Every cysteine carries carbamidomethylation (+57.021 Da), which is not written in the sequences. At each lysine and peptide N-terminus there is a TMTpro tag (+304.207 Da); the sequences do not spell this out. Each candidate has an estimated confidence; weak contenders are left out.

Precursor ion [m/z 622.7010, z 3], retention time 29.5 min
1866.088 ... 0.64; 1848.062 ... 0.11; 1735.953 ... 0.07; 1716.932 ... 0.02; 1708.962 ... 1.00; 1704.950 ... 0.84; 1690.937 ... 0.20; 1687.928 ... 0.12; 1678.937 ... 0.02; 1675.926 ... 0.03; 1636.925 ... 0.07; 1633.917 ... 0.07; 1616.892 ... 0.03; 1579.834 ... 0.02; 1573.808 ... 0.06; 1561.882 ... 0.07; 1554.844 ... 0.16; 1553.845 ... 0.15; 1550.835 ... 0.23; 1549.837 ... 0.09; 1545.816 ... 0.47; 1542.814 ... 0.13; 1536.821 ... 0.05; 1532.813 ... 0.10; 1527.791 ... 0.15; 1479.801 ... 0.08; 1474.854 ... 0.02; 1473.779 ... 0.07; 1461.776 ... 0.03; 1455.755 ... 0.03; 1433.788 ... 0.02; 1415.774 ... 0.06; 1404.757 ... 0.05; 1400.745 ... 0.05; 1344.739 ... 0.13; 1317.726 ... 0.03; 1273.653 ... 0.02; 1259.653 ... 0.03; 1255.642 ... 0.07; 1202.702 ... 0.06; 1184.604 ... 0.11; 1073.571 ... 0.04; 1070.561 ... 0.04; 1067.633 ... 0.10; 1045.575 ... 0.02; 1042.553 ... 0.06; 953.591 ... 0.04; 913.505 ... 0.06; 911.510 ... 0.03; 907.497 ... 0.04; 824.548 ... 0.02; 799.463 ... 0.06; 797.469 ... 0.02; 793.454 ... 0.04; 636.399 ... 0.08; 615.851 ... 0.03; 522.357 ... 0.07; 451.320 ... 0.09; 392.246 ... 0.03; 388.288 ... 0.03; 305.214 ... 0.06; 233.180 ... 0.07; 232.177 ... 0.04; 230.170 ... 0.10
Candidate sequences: {"SKENYNAK": 0.90}
Molecular formula: C64[13C]21H139N15[15N]6O24
Monoisotopic mass: 1865.0828 Da
Error: -0.9 ppm
Share of listed intensity explained: 22%
Bond coverage: 7 of 7
Neutral mass: 1865.081 Da
Interpreted peaks: whole tag 305.214, b1 392.246, y1 451.320, y2 522.357, b5^2 615.851, y3 636.399, y4 799.463, b2 824.548, y5 913.505, b3 953.591, y6 1042.553, b4 1067.633, b6 1344.739, b7 1415.774, y7 1474.854, prec 1866.088

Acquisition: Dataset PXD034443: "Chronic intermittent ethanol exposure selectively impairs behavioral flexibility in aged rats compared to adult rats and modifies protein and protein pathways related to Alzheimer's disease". Organism: Rattus norvegicus. Enzyme: trypsin. MS/MS acquired on Q Exactive HF.